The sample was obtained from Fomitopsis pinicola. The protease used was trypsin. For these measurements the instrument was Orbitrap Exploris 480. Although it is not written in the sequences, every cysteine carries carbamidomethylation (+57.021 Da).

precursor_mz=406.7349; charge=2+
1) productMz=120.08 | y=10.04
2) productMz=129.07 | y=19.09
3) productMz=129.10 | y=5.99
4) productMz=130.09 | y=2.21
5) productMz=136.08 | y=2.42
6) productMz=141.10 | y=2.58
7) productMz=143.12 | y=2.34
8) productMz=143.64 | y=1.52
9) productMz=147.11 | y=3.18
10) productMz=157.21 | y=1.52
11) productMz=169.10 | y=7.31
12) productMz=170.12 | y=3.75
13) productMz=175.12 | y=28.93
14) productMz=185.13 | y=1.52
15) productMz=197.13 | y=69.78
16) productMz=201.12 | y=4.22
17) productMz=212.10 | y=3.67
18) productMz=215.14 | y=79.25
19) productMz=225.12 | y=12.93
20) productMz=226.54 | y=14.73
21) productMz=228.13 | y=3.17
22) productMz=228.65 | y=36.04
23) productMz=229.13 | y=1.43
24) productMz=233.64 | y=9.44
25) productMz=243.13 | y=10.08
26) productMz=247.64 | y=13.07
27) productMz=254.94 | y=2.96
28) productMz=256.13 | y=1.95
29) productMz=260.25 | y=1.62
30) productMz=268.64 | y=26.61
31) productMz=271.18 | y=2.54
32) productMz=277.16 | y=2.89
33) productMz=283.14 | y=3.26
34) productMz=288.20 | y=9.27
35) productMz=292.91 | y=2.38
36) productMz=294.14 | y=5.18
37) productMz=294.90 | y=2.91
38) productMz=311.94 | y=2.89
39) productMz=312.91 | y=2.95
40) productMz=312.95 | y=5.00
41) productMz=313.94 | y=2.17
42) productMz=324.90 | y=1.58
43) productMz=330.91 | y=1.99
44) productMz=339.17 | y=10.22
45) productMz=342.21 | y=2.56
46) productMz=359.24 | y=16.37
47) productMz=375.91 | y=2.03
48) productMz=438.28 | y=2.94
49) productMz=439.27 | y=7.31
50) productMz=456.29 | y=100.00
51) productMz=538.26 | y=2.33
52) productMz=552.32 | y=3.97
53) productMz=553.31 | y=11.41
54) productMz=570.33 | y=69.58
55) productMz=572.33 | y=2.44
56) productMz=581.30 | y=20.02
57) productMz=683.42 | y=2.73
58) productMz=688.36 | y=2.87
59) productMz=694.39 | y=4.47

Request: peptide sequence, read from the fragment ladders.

The precursor at m/z 406.7349 with charge 2+ has a neutral mass of 811.455 Da.

y ladder (C-terminus first), start = water + proton (19.018):
y1 175.12: +156.10 = R
y2 288.20: +113.08 = L/I
y3 359.24: +71.04 = A
y4 456.29: +97.05 = P
y5 570.33: +114.04 = N
y6 683.42: +113.09 = L/I
MH+ exceeds the last y ion by 129.04, corresponding to E

Peptide match EINPAIR; calc. mass 811.455 Da. Telling L from I takes more than these masses.

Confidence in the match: fairly confident, 95%
Other contenders: ELNPAIR, doubtful, 5%
Labelled peaks for the leading candidate: 175.12 y1 | 288.20 y2 | 359.24 y3 | 456.29 y4 | 228.65 y4 2+ | 570.33 y5 | 683.42 y6 | 342.21 y6 2+ | 243.13 b2 | 271.18 y2-NH3 | 438.28 y4-H2O | 439.27 y4-NH3 | 553.31 y5-NH3 | 277.16 y5-NH3 2+ | 225.12 b2-H2O | 339.17 b3-H2O | 215.14 a2 | 141.10 internal PA-CO | 169.10 internal PA | 185.13 internal AI | 212.10 internal NP | 228.13 internal IN | 283.14 internal NPA